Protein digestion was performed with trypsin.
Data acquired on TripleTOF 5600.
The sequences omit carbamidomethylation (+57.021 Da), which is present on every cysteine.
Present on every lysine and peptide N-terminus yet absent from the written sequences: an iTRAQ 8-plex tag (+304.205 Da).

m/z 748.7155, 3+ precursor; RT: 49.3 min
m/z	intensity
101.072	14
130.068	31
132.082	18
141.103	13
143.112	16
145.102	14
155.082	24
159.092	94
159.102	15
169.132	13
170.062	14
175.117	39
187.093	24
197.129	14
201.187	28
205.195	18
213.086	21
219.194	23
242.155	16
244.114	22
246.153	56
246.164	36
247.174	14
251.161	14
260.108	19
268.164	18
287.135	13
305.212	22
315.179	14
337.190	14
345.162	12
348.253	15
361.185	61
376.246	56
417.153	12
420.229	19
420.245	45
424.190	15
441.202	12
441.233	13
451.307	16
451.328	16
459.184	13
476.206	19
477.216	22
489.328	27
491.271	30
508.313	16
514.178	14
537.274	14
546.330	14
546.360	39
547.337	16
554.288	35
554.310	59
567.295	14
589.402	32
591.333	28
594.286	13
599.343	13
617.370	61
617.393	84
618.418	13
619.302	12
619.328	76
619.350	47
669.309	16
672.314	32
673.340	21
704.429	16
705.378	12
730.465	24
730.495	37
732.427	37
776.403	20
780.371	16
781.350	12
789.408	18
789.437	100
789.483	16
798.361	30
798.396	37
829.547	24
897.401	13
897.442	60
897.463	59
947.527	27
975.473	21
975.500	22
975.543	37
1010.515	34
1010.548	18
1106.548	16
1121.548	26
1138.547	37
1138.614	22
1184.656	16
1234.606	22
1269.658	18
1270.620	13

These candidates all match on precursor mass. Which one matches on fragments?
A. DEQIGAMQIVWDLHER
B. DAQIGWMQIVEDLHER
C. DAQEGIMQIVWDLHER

Option B.

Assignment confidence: 99%
Marked peaks: b5 (789.437), imm. W (159.092), b3 (619.328), y7 (897.442), y4 (554.310), b1 (420.245), y1 (175.117), b4 (732.427), y8 (1010.515), b2 (491.271), y6 (798.361), a3 (591.333), y9-17 (1121.548), b6 (975.500), b8 (1234.606), y6-18 (780.371), b7 (1106.548), y3-17 (424.190), y4-17 (537.274), y2-17 (287.135), y6-17 (781.350)